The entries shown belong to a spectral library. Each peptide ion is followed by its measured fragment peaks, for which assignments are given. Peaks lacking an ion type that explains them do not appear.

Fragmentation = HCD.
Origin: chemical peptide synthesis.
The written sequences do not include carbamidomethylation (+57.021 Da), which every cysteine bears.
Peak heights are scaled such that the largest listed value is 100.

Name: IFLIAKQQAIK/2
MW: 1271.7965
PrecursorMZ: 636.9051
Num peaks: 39
120.081 9 F immonium
129.102 15 y1-H2O
130.086 7 y1-NH3
147.113 25 y1
199.181 7 internal LI-CO
200.139 2 internal AK
227.174 4 internal LI
233.165 51 a2
260.197 14 y2
261.160 98 b2
298.212 3 internal LIA
331.234 6 y3
374.244 78 b3
393.746 5 y7++
445.281 14 internal FLIA
450.288 22 y8++
456.257 3 internal AKQQ
459.334 7 a4
471.791 3 b8++
487.326 11 b4
506.829 100 y9++
530.373 2 a5
558.363 9 b5
570.330 4 y5-NH3
580.364 67 y10++
587.352 21 y5
628.392 8 parent-NH3++
686.461 3 b6
715.446 38 y6
769.456 2 y7-NH3
786.484 97 y7
814.519 5 b7
899.568 71 y8
942.580 6 b8
995.628 2 y9-NH3
996.590 2 b9-NH3
1012.653 54 y9
1126.700 13 b10
1159.725 4 y10
Estimated confidence: 0.99